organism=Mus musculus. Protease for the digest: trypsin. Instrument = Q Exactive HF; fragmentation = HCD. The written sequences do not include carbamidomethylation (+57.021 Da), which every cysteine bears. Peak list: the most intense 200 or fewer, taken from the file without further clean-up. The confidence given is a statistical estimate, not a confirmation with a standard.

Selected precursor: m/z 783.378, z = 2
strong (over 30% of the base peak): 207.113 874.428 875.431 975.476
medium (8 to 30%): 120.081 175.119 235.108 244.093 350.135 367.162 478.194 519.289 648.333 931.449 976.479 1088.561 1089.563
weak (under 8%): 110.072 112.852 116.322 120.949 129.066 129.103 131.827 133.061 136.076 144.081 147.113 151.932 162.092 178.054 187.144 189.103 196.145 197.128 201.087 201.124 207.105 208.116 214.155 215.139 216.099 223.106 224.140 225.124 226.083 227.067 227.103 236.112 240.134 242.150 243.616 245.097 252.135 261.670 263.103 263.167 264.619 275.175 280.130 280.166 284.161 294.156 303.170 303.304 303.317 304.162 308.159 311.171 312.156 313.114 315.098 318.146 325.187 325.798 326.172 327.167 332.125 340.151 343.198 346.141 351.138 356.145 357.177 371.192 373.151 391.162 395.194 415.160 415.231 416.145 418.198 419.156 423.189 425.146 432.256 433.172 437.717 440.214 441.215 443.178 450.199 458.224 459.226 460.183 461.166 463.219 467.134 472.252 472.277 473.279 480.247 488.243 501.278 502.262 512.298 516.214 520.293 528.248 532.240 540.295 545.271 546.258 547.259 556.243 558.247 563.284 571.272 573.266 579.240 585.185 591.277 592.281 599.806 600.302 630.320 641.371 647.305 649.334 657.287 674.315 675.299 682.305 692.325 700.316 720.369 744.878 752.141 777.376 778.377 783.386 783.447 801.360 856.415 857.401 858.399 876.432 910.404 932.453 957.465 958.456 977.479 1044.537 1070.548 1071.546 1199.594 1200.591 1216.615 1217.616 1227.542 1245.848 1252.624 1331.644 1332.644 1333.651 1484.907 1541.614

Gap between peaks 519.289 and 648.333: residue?
Gap of 129.044 observed, consistent with residue mass 129.043 for glutamate (E).

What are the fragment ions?
120.081 = imm(F), 175.119 = y(1), 187.144 = int. LT-CO, 197.128 = int. LT-H2O, 207.113 = a(2), 208.116 = a(2) M+1, 214.155 = int. QL-CO, 215.139 = int. LT, 216.099 = int. DQ-CO, 227.103 = int. PE, 235.108 = b(2), 236.112 = b(2) M+1, 242.150 = int. QL, 244.093 = int. DQ, 245.097 = int. DQ M+1, 263.103 = int. FD, 304.162 = y(2), 325.187 = int. QLT-H2O, 332.125 = b(3)-H2O, 343.198 = int. QLT, 350.135 = b(3), 351.138 = b(3) M+1, 356.145 = int. PEE, 357.177 = int. DQL, 391.162 = int. FDQ, 415.231 = y(3)-NH3, 432.256 = y(3), 437.717 = y(7)²⁺, 443.178 = int. PEES, 450.199 = a(4), 458.224 = int. DQLT, 460.183 = b(4)-H2O, 461.166 = b(4)-NH3, 478.194 = b(4), 488.243 = y(8)²⁺, 501.278 = y(4)-H2O, 502.262 = y(4)-NH3, 519.289 = y(4), 520.293 = y(4) M+1, 563.284 = a(5), 571.272 = int. PEESK, 573.266 = b(5)-H2O, 591.277 = b(5), 592.281 = b(5) M+1, 599.806 = y(10)-H2O²⁺, 600.302 = y(10)-H2O²⁺ M+1, 630.320 = y(5)-H2O, 648.333 = y(5), 649.334 = y(5) M+1, 674.315 = b(6)-H2O, 675.299 = b(6)-NH3, 692.325 = b(6), 700.316 = int. PEESKE, 777.376 = y(6), 778.377 = y(6) M+1, 856.415 = y(7)-H2O, 857.401 = y(7)-NH3, 858.399 = y(7)-NH3 M+1, 874.428 = y(7), 875.431 = y(7) M+1, 876.432 = y(7) M+2, 957.465 = y(8)-H2O, 958.456 = y(8)-NH3, 975.476 = y(8), 976.479 = y(8) M+1, 977.479 = y(8) M+2, 1070.548 = y(9)-H2O, 1071.546 = y(9)-H2O M+1, 1088.561 = y(9), 1089.563 = y(9) M+1, 1199.594 = y(10)-NH3, 1200.591 = y(10)-NH3 M+1, 1216.615 = y(10), 1217.616 = y(10) M+1, 1331.644 = y(11), 1332.644 = y(11) M+1, 1333.651 = y(11) M+2

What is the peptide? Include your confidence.
SFDQLTPEESKER
ID confidence: confident, 99%

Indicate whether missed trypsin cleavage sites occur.
1 altogether: after K11.

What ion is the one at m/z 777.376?
Peak m/z 777.376 -> y(6): the last 6 residues (EESKER), charge 1+.

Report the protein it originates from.
Calumenin (Calu, O35887), residues 60 to 72.

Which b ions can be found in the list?
b2, b3, b4, b5 and b6.